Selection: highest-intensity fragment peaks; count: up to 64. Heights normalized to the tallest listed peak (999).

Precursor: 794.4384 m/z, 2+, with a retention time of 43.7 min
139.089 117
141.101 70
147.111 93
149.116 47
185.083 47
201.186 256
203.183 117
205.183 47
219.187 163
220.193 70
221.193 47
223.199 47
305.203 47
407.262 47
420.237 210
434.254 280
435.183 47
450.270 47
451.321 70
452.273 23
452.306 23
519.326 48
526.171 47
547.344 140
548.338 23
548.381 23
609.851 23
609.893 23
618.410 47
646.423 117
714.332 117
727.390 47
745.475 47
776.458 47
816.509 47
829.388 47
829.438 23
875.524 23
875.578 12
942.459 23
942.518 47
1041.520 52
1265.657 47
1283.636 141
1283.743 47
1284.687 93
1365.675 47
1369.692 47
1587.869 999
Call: (+304.21)-ELVLDNC(+45.99)K(+304.21) (0.98)
Chemical formula: C54[13C]14H118N16[15N]2O20S2
Calculated monoisotopic mass: 1586.8622 Da
Share of listed intensity explained: 38%
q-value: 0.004
Source protein: Acidic leucine-rich nuclear phosphoprotein 32 family member B (ANP32B, Q92688)
Species: Homo sapiens
Precursor neutral mass: 1586.862 Da
Marked peaks: 434.254 is b1, 451.321 is y1, 547.344 is b2, 618.410 is a3, 829.388 is y4, 942.459 is y5, 1041.520 is y6, 1587.869 is prec

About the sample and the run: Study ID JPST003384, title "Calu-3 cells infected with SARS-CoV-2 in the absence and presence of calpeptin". The material is from Homo sapiens. Cell lysate proteins digested and fractionated (apparently cation exchange, CEX fractions); 85 min LC gradient on a TripleTOF 5600. Conditions of this sample: strain: Calu-3; material: cells. enzyme=trypsin. Mass spectrometer: TripleTOF 5600.